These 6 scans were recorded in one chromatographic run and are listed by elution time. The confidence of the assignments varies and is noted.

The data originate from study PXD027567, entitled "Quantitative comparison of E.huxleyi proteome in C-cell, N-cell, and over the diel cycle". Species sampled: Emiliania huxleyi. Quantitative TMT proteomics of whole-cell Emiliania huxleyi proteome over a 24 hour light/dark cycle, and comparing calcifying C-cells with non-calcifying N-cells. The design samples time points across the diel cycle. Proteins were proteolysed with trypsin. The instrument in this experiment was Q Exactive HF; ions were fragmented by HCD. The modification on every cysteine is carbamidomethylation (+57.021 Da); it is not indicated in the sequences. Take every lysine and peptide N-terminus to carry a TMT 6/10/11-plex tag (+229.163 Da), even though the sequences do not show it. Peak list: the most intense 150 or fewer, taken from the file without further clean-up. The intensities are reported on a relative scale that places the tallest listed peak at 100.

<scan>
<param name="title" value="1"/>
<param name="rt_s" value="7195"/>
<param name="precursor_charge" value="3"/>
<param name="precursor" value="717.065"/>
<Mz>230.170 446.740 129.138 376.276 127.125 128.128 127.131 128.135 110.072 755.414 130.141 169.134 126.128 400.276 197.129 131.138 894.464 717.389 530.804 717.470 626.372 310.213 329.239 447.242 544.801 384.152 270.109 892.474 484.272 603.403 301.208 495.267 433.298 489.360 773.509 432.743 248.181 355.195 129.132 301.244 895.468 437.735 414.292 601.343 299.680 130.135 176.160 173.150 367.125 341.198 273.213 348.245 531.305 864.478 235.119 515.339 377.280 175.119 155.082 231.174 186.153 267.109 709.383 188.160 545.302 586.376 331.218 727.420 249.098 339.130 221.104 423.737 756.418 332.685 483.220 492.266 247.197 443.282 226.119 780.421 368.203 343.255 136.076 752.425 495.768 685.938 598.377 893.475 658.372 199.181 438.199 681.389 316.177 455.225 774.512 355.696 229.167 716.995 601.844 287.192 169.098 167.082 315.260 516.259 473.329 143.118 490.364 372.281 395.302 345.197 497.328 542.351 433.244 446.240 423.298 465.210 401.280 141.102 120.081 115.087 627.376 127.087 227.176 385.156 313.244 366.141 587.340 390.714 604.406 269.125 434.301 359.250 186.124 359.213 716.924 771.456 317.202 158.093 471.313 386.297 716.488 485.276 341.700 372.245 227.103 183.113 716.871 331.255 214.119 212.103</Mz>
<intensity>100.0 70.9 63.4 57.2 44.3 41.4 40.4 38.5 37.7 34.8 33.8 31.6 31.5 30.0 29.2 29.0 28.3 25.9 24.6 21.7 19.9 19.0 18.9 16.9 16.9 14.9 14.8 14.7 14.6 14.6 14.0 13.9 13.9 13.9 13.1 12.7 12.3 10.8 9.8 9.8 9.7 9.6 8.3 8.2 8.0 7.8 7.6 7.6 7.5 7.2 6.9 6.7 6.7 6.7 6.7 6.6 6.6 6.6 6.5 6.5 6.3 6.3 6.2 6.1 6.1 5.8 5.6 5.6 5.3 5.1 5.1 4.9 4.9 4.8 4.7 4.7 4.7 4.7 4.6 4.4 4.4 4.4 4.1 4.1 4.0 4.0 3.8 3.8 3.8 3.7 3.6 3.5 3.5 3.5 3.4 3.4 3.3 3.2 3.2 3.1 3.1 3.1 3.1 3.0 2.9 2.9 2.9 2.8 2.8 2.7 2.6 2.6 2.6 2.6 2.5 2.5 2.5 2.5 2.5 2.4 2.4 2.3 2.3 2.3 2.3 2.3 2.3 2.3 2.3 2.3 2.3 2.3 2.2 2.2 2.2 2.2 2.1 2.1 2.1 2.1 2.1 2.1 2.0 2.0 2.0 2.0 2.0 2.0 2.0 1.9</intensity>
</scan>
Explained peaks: 376.276 y1+, 489.360 y2+, 603.403 y3+, 773.509 y5+, 331.218 b1+, 484.272 b2+, 709.383 b4+, 355.195 b4++, 780.421 b5+, 390.714 b5++, 894.464 b6+, 359.250 y1-NH3+, 586.376 y3-NH3+, 516.259 b8-NH3++, 681.389 a4+, 752.425 a5+, 269.125 int NPG, 270.109 int PGD, 384.152 int NPGD, 483.220 int PGDNV, 110.072 H immonium, 230.170 whole tag, 126.128 tag reporter, 127.125 tag reporter, 127.131 tag reporter, 128.128 tag reporter, 128.135 tag reporter, 129.132 tag reporter, 129.138 tag reporter, 130.135 tag reporter, 130.141 tag reporter, 131.138 tag reporter, 231.174 whole tag iso1, 355.696 b4++ iso1, 377.280 y1+ iso1, 385.156 int NPGD iso1, 485.276 b2+ iso1, 490.364 y2+ iso1, 604.406 y3+ iso1, 774.512 y5+ iso1, 895.468 b6+ iso1
Matches: {"TH(+15.99)PQANPGDNVGLNIK": "moderate"}

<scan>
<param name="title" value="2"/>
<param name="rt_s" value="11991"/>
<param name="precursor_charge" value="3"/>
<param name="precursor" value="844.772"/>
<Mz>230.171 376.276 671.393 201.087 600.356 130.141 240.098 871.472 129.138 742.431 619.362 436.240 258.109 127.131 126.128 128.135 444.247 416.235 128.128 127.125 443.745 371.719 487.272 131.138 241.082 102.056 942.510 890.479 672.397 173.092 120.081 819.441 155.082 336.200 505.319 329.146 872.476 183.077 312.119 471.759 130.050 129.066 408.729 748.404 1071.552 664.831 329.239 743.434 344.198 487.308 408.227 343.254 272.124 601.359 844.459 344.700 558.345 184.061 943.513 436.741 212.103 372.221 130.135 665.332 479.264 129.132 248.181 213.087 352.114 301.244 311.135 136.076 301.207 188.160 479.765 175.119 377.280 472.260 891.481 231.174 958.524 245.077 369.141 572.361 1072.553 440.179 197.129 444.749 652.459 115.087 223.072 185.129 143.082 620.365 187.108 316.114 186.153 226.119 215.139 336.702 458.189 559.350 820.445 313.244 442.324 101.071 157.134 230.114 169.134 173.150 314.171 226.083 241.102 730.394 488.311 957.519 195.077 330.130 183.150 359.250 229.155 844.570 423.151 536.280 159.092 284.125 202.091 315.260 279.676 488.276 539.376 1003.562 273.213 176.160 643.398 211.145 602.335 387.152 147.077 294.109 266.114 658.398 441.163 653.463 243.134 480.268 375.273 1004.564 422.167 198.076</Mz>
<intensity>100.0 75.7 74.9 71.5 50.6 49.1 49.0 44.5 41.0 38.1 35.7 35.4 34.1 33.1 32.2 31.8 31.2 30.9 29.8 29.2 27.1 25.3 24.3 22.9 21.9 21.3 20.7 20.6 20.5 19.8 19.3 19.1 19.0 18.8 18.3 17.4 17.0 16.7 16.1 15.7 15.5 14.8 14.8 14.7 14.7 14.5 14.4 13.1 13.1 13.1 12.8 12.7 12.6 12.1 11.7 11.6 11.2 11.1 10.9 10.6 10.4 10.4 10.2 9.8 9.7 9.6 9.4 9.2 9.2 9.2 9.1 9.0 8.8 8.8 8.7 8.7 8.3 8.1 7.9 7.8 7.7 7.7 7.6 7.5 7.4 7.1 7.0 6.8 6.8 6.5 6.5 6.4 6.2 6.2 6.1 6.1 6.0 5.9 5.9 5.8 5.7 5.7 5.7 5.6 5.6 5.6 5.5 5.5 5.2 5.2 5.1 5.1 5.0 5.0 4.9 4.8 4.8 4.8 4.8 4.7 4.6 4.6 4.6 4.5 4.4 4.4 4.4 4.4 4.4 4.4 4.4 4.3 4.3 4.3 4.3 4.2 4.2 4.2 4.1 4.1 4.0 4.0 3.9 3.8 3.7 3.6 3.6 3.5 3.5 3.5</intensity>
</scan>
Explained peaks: 376.276 y1+, 505.319 y2+, 619.362 y3+, 748.404 y4+, 819.441 y5+, 890.479 y6+, 1003.562 y7+, 301.207 b1+, 416.235 b2+, 487.272 b3+, 600.356 b4+, 671.393 b5+, 742.431 b6+, 871.472 b7+, 942.510 b8+, 1071.552 b9+, 359.250 y1-NH3+, 487.308 y2-H2O+, 730.394 y4-H2O+, 273.213 a1+, 572.361 a4+, 643.398 a5+, 272.124 int AAE, 311.135 int AEQ-H2O, 312.119 int EAE-H2O, 314.171 int AEI, 329.146 int AEQ, 330.130 int EAE, 369.141 int EQE-H2O, 387.152 int EQE, 458.189 int EAEQ, 101.071 Q immonium, 102.056 E immonium, 230.171 whole tag, 126.128 tag reporter, 127.125 tag reporter, 127.131 tag reporter, 128.128 tag reporter, 128.135 tag reporter, 129.132 tag reporter, 129.138 tag reporter, 130.135 tag reporter, 130.141 tag reporter, 131.138 tag reporter, 231.174 whole tag iso1, 377.280 y1+ iso1, 488.276 b3+ iso1, 488.311 y2-H2O+ iso1, 601.359 b4+ iso1, 620.365 y3+ iso1, 672.397 b5+ iso1, 743.434 b6+ iso1, 820.445 y5+ iso1, 872.476 b7+ iso1, 891.481 y6+ iso1, 943.513 b8+ iso1, 1004.564 y7+ iso1, 1072.553 b9+ iso1
Matches: {"ADALAAEAEQEAEIAAENEK via the M+1 peak": "very strong"}
Monoisotopic mass: 2530.2804 Da
From protein: ATP synthase subunit d, mitochondrial (EHUX00137_LOCUS23040, A0A7S3SNA4)

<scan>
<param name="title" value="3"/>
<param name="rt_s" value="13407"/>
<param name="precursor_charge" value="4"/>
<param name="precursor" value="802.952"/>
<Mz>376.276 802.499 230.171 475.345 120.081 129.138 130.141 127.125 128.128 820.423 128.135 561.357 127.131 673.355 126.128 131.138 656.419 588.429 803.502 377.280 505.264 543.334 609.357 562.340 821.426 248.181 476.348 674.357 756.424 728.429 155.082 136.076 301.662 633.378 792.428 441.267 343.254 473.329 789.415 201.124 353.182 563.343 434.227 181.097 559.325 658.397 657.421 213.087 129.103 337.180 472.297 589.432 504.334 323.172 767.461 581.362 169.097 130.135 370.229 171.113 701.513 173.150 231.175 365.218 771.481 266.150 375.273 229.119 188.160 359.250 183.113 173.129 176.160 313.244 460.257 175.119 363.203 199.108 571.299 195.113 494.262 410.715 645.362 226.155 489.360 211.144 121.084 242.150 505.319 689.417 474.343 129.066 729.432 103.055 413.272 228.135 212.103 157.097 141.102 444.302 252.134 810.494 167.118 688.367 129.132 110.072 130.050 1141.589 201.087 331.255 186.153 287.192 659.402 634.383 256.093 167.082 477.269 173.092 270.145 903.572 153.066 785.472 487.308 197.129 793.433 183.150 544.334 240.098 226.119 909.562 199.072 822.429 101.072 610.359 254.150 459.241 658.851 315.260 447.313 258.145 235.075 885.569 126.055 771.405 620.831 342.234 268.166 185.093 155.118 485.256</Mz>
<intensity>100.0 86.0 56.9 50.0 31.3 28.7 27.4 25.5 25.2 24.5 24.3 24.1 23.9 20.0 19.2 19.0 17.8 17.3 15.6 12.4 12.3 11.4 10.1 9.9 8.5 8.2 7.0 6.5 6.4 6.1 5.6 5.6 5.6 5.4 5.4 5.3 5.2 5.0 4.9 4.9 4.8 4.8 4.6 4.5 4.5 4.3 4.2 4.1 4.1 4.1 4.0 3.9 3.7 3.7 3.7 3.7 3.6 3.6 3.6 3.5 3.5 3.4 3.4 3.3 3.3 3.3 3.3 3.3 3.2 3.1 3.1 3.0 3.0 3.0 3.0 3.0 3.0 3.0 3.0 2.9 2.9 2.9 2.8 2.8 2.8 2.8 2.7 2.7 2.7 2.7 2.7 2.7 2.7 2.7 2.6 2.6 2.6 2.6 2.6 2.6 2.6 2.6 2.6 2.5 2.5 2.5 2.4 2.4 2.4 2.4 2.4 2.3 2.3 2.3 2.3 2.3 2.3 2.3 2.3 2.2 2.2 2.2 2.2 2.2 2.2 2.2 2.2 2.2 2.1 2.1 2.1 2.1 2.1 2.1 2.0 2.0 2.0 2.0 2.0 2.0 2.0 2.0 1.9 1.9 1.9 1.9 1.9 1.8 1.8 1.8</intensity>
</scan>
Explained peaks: 376.276 y1+, 475.345 y2+, 588.429 y3+, 701.513 y4+, 903.572 y6+, 287.192 b1+, 434.227 b2+, 505.264 b3+, 673.355 b5+, 820.423 b6+, 359.250 y1-NH3+, 885.569 y6-H2O+, 370.229 b2-CH4SO+, 441.267 b3-CH4SO+, 609.357 b5-CH4SO+, 756.424 b6-CH4SO+, 477.269 a3+, 645.362 a5+, 792.428 a6+, 129.103 int VG-CO, 141.102 int AP-CO, 155.082 int TA-H2O, 157.097 int VG, 167.118 int PP-CO, 169.097 int AP, 171.113 int AV, 173.092 int TA, 173.129 int TV-CO, 181.097 int TP-H2O, 183.113 int TV-H2O, 195.113 int PP, 199.108 int TP, 201.124 int TV, 228.135 int GVA, 229.119 int VE, 252.134 int PTA-H2O, 258.145 int TVG, 266.150 int PPA, 268.166 int PAV, 270.145 int PTA, 363.203 int PPPA, 365.218 int PPAV, 460.257 int PPPPA, 494.262 int PPAVE, 559.325 int PPPPAV, 120.081 F immonium, 230.171 whole tag, 126.128 tag reporter, 127.125 tag reporter, 127.131 tag reporter, 128.128 tag reporter, 128.135 tag reporter, 129.132 tag reporter, 129.138 tag reporter, 130.135 tag reporter, 130.141 tag reporter, 131.138 tag reporter, 121.084 F immonium iso1, 231.175 whole tag iso1, 377.280 y1+ iso1, 476.348 y2+ iso1, 589.432 y3+ iso1, 610.359 b5-CH4SO+ iso1, 674.357 b5+ iso1, 793.433 a6+ iso1, 821.426 b6+ iso1, 822.429 b6+ iso2
Matches: {"GM(+15.99)APAFPPPPAVETPTATVGVASDLLVK via the M+1 peak": "strong"}
Monoisotopic mass: 3206.7667 Da

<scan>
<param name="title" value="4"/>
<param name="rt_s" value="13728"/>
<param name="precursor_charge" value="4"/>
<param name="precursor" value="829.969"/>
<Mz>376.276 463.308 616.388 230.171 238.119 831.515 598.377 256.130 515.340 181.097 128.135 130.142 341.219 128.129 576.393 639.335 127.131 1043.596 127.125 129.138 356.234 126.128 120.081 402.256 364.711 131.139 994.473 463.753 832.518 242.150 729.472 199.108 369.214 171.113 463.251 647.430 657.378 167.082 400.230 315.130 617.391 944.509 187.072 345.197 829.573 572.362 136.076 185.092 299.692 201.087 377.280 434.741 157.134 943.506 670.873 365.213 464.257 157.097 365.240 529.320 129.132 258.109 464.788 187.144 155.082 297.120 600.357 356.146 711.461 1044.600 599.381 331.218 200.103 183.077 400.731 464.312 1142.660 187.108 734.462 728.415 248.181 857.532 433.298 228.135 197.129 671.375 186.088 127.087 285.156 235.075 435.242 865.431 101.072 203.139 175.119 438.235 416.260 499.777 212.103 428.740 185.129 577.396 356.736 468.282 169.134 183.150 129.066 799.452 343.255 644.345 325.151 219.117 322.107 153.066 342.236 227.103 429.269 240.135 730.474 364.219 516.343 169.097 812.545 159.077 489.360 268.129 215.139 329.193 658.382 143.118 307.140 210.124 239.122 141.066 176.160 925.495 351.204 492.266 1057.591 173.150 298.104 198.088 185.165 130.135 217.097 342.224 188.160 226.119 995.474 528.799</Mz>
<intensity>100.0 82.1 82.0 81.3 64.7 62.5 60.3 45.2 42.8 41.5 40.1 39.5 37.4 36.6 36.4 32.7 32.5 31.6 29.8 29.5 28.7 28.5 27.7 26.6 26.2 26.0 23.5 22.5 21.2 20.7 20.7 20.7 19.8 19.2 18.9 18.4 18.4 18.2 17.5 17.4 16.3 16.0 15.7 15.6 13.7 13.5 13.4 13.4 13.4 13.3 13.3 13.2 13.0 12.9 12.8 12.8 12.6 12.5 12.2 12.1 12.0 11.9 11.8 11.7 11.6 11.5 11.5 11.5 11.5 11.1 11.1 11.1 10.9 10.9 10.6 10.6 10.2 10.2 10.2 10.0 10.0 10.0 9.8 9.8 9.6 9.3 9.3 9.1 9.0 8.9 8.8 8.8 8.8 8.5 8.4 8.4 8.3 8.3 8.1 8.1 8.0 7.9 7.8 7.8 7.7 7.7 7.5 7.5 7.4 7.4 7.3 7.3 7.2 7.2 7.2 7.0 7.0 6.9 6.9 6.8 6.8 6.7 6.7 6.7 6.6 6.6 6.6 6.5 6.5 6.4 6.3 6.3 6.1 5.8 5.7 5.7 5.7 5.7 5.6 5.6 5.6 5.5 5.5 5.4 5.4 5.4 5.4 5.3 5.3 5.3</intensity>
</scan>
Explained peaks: 376.276 y1+, 463.308 y2+, 576.393 y3+, 647.430 y4+, 734.462 y5+, 416.260 y6++, 331.218 b1+, 402.256 b2+, 515.340 b3+, 616.388 b4+, 729.472 b5+, 857.532 b6+, 1043.596 b8+, 1142.660 b9+, 598.377 b4-H2O+, 711.461 b5-H2O+, 238.119 int PTG-H2O, 256.130 int PTG, 315.130 int QAD, 369.214 int PTGI, 468.282 int PTGIV, 101.072 Q immonium, 120.081 F immonium, 230.171 whole tag, 126.128 tag reporter, 127.125 tag reporter, 127.131 tag reporter, 128.129 tag reporter, 128.135 tag reporter, 129.132 tag reporter, 129.138 tag reporter, 130.135 tag reporter, 130.142 tag reporter, 131.139 tag reporter, 239.122 int PTG-H2O iso1, 377.280 y1+ iso1, 464.312 y2+ iso1, 516.343 b3+ iso1, 577.396 y3+ iso1, 599.381 b4-H2O+ iso1, 617.391 b4+ iso1, 730.474 b5+ iso1, 1044.600 b8+ iso1
Matches: {"TALTLQADVPTGIVSADFSGPTLPSALSK via the M+1 peak": "very strong"}
Monoisotopic mass: 3314.8379 Da
From protein: Uncharacterized protein (EHUX00137_LOCUS48566, R1DB74)

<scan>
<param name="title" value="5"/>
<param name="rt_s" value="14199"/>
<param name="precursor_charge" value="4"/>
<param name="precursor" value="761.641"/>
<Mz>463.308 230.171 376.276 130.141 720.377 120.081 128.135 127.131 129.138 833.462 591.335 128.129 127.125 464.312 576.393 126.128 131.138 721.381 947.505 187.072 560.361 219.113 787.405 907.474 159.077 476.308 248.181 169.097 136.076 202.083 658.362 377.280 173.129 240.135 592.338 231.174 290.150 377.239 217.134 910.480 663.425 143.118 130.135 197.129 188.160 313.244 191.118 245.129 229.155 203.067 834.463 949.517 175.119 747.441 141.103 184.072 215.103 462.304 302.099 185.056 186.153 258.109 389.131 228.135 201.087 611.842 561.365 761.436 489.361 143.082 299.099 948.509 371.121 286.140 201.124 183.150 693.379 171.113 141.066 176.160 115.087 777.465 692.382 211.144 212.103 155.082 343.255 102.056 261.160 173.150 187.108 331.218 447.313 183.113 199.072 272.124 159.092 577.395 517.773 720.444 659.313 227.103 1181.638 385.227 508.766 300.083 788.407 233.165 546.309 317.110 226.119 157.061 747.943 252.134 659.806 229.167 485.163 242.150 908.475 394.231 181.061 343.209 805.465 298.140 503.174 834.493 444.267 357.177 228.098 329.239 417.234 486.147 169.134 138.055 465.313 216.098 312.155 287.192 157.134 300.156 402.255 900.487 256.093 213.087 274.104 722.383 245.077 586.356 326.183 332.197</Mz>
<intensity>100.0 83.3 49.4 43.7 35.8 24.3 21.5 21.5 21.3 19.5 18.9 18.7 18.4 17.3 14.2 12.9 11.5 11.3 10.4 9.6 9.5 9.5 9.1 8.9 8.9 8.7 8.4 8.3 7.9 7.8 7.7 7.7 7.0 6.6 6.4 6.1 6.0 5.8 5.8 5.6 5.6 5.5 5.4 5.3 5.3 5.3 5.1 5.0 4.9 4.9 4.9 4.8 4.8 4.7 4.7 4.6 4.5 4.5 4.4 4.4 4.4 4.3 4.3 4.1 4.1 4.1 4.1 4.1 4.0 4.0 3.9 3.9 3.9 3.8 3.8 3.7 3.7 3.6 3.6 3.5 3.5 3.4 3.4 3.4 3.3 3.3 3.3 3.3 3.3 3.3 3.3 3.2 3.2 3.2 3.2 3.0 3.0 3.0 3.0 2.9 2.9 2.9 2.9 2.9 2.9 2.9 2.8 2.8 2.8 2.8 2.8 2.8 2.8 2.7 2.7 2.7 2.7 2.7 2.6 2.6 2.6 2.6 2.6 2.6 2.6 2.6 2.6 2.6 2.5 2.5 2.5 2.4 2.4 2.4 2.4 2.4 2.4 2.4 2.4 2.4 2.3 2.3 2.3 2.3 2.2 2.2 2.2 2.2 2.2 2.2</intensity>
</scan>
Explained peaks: 376.276 y1+, 463.308 y2+, 576.393 y3+, 663.425 y4+, 720.444 y5+, 777.465 y6+, 834.493 y7+, 949.517 y8+, 377.239 b1+, 476.308 b2+, 591.335 b3+, 720.377 b4+, 833.462 b5+, 947.505 b6+, 692.382 a4+, 805.465 a5+, 184.072 int GGS-H2O, 202.083 int GGS, 242.150 int AAV, 256.093 int SDA-H2O, 258.109 int ADA, 274.104 int SDA, 286.140 int AVD, 290.150 int FAA, 299.099 int NSD-H2O, 300.156 int DAL, 302.099 int DAD, 317.110 int NSD, 332.197 int ALF, 357.177 int EIN, 389.131 int SDAD, 102.056 E immonium, 120.081 F immonium, 230.171 whole tag, 126.128 tag reporter, 127.125 tag reporter, 127.131 tag reporter, 128.129 tag reporter, 128.135 tag reporter, 129.138 tag reporter, 130.135 tag reporter, 130.141 tag reporter, 131.138 tag reporter, 231.174 whole tag iso1, 377.280 y1+ iso1, 464.312 y2+ iso1, 465.313 y2+ iso2, 577.395 y3+ iso1, 592.338 b3+ iso1, 693.379 a4+ iso1, 721.381 b4+ iso1, 722.383 b4+ iso2, 834.463 b5+ iso1, 948.509 b6+ iso1
Matches: {"FVDEINSDADALFAAVDADGGGSISK via the M+1 peak": "very strong"}
Monoisotopic mass: 3041.5235 Da

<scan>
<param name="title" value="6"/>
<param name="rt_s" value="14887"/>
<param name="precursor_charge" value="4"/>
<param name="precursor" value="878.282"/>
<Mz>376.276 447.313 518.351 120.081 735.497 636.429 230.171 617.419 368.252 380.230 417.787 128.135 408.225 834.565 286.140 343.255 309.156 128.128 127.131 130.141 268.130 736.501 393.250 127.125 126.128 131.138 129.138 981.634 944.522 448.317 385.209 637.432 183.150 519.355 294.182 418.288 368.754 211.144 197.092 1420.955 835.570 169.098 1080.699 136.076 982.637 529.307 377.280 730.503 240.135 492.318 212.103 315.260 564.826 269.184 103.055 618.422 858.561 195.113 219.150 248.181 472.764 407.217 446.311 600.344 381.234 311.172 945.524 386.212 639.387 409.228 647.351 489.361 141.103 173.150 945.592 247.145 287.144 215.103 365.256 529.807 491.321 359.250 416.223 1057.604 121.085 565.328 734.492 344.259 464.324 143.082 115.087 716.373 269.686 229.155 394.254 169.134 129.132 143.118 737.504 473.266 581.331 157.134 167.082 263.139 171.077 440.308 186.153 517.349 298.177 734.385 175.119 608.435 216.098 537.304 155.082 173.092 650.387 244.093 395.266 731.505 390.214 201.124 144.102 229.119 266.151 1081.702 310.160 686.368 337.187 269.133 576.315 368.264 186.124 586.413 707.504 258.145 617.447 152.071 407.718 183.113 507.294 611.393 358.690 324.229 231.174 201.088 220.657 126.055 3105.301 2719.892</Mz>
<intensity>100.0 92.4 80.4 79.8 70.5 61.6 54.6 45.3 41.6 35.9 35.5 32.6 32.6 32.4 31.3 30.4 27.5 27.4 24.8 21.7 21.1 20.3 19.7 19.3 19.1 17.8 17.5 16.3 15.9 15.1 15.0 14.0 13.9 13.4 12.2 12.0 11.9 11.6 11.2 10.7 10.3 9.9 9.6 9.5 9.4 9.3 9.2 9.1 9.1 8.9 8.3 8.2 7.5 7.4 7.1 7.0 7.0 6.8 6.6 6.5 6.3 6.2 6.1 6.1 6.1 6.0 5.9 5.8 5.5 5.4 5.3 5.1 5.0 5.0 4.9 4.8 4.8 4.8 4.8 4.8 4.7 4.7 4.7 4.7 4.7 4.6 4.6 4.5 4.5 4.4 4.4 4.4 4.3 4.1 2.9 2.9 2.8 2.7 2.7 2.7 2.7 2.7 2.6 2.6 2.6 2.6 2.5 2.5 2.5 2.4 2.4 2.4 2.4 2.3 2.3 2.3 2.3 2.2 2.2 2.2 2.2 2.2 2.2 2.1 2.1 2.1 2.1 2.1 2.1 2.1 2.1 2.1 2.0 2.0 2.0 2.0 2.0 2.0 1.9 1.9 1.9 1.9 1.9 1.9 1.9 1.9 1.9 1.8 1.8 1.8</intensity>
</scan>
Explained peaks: 376.276 y1+, 447.313 y2+, 518.351 y3+, 617.419 y4+, 730.503 y5+, 858.561 y7+, 945.592 y8+, 343.255 b1+, 440.308 b2+, 636.429 b4+, 735.497 b5+, 834.565 b6+, 981.634 b7+, 1080.699 b8+, 359.250 y1-NH3+, 315.260 a1+, 608.435 a4+, 707.504 a5+, 115.087 int AA-CO, 141.103 int PA-CO, 143.082 int AA, 169.098 int PA, 183.113 int LS-H2O, 183.150 int PL-CO, 195.113 int PP, 201.124 int LS, 211.144 int PL, 212.103 int PN, 216.098 int SGA, 219.150 int VF-CO, 240.135 int PAA, 244.093 int ADG, 247.145 int VF, 258.145 int GLS, 286.140 int DGL, 294.182 int PPV, 298.177 int SPL, 309.156 int PPN, 311.172 int PNV, 324.229 int PLL, 393.250 int PPVV, 395.266 int PVVV, 408.225 int VPPN, 492.318 int PPVVV, 537.304 int PAASPL, 576.315 int PPNVPA, 581.331 int PLLAAD, 639.387 int PPVVVF, 120.081 F immonium, 230.171 whole tag, 126.128 tag reporter, 127.125 tag reporter, 127.131 tag reporter, 128.128 tag reporter, 128.135 tag reporter, 129.132 tag reporter, 129.138 tag reporter, 130.141 tag reporter, 131.138 tag reporter, 121.085 F immonium iso1, 231.174 whole tag iso1, 287.144 int DGL iso1, 310.160 int PPN iso1, 344.259 b1+ iso1, 377.280 y1+ iso1, 394.254 int PPVV iso1, 409.228 int VPPN iso1, 448.317 y2+ iso1, 519.355 y3+ iso1, 618.422 y4+ iso1, 637.432 b4+ iso1, 731.505 y5+ iso1, 736.501 b5+ iso1, 737.504 b5+ iso2, 835.570 b6+ iso1, 982.637 b7+ iso1, 1081.702 b8+ iso1
Matches: {"LPPVVVFVPPNVPAASPLLAADGLSGALVAAK via the M+1 peak": "strong"}
Monoisotopic mass: 3508.0838 Da